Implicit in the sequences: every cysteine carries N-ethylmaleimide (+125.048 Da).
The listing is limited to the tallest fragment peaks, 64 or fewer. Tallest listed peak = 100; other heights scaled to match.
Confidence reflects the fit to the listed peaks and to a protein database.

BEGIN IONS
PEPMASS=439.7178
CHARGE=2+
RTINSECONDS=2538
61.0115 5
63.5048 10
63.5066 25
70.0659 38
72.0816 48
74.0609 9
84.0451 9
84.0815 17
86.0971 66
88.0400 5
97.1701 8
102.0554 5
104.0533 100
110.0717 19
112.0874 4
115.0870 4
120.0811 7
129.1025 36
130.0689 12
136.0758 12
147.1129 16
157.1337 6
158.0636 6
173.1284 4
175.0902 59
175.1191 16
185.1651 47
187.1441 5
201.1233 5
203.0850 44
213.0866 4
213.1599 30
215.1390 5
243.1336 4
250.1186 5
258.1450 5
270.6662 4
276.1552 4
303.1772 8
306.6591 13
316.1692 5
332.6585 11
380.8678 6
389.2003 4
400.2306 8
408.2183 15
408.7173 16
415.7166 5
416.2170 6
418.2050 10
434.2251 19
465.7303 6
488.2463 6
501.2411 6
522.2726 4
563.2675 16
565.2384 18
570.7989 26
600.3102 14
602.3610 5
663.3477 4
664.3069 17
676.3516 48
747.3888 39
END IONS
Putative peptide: MALEGTEK [0.99]
PTMs: none | Monoisotopic mass: 877.4215 Da | Error: -0.5 ppm | Intensity explained: 49% | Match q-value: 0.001 | Protein match: SD10334p (unc-45, Q960B1) | Position in protein: 681-688 | Species: Drosophila melanogaster
Annotated peaks: 74.0609 -> immonium T | 84.0451 -> immonium E-H2O | 84.0815 -> immonium K-NH3 | 86.0971 -> immonium L/I | 102.0554 -> immonium E | 104.0533 -> immonium M | 129.1025 -> y1-H2O | 147.1129 -> y1 | 175.0902 -> a2 | 203.0850 -> b2 | 215.1390 -> internal LE-CO | 243.1336 -> internal LE | 258.1450 -> y2-H2O | 276.1552 -> y2 | 316.1692 -> b3 | 416.2170 -> y4-H2O | 434.2251 -> y4 | 563.2675 -> y5 | 676.3516 -> y6 | 747.3888 -> y7

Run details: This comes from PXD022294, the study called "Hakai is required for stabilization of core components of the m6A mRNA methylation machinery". Source species: Drosophila melanogaster. Sample details: strain: S2R+; material: cells; genotype: control knockdown (lacZ dsRNA). The digesting enzyme was trypsin. Fragmentation by HCD; spectra measured on Q Exactive Plus.